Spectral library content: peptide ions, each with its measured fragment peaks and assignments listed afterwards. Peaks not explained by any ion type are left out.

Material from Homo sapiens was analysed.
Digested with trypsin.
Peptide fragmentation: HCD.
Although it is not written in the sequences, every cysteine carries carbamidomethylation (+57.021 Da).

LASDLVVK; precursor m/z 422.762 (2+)
  129.102,80.47 "y1-H2O"
  130.086,29.10 "y1-NH3"
  147.113,35.62 "y1"
  157.134,95.85 "a2"
  159.077,4.39 "internal AS"
  185.129,43.04 "b2"
  213.159,4.95 "internal LV"
  228.171,5.58 "y2-H2O"
  246.181,40.14 "y2"
  274.103,8.61 "internal ASD"
  316.150,42.58 "internal SDL"
  328.187,5.46 "internal DLV"
  345.250,11.11 "y3"
  415.219,32.67 "internal SDLV"
  458.334,22.49 "y4"
  573.362,7.97 "y5"
  660.393,100.00 "y6"
  713.419,15.89 "y7-H2O"
  731.430,78.22 "y7"
Estimated confidence: confident, 99%

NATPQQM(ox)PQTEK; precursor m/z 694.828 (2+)
  129.102,24.15 "y1-H2O"
  147.113,19.33 "y1"
  158.093,9.19 "a2"
  186.087,43.63 "b2"
  270.109,9.89 "b3-NH3"
  270.145,8.79 "internal ATP"
  287.135,23.13 "b3"
  519.763,20.54 "y9-CH4SO++"
  543.244,8.11 "y9-NH3++"
  551.765,100.00 "y9++"
  593.279,9.49 "y10-H2O++"
  602.311,48.02 "y5"
  749.346,9.85 "y6"
  877.403,7.72 "y7"
  1038.525,38.22 "y9-CH4SO"
  1102.522,64.07 "y9"
  1203.556,9.74 "y10"
Estimated confidence: confident, 99%

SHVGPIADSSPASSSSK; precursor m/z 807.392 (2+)
  110.071,8.43 "imm(H)"
  129.102,14.38 "y1-H2O"
  147.113,6.86 "y1"
  197.103,5.49 "a2"
  225.098,100.00 "b2"
  234.145,5.80 "y2"
  306.156,6.59 "b3-H2O"
  324.166,64.60 "b3"
  381.188,18.15 "b4"
  663.326,13.22 "y7"
  695.344,7.80 "y15++"
  763.872,7.71 "y16++"
  777.384,4.46 "b8"
  798.378,7.58 "p-H2O++"
  837.388,6.05 "y9"
  952.420,11.10 "y10"
  1023.454,16.02 "y11"
  1233.603,24.16 "y13"
  1272.599,7.09 "y14-H2O"
  1290.613,63.53 "y14"
  1389.690,30.00 "y15"
Estimated confidence: confident, 99%